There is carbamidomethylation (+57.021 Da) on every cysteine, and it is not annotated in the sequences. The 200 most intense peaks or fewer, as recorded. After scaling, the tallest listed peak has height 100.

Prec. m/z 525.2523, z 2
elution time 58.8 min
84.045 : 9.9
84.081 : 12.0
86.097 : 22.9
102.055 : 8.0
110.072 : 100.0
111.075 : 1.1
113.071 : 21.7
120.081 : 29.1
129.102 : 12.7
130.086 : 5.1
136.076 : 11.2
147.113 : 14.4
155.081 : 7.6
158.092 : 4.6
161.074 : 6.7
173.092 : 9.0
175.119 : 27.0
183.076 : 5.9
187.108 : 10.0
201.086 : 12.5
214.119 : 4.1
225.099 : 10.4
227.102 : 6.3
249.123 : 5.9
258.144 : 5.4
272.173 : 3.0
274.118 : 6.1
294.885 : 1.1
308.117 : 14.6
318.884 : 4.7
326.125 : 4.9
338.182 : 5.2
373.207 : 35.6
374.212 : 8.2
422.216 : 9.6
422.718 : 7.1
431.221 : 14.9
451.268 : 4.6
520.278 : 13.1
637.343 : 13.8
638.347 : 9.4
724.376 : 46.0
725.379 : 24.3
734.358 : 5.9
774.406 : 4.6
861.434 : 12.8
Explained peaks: y1 +R (175.12), y2 +Y (338.18), y3 +L (451.27), y4 +W (637.34), y5 +S (724.38), y6 +H (861.43), y6(2+) (431.22), b3 +GMH (326.13), y1-NH3 (158.09), y6-H2O(2+) (422.22), b3-H2O (308.12), a2 (161.07), HS internal (225.10), SW internal (274.12), L/I immonium (86.10), H immonium (110.07), Y immonium (136.08), H immonium 13C (111.08), y6-H2O(2+) 13C (422.72), y4 13C (638.35), y5 13C (725.38)
Peptide: GMHSWLYR (confidence 99%)
Mods: none
Chemical formula: C48H68N14O11S
Error: -1.2 ppm
Bonds covered: 6 of 7
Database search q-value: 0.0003

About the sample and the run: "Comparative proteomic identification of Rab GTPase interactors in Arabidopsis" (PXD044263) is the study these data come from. The sample analysed here came from Arabidopsis thaliana. Sample conditions: strain: Col-0; material: roots; treatment: naphthyl acetic acid; dose: 5 µM; time: 3 days after treatment (17 days growth); medium: 0.3x Murashige and Skoog, 1% sucrose, liquid; extract: anti-GFP co-immunoprecipitation of crosslinked microsomes. The proteins had been digested by trypsin. Mass spectrometer: Q Exactive.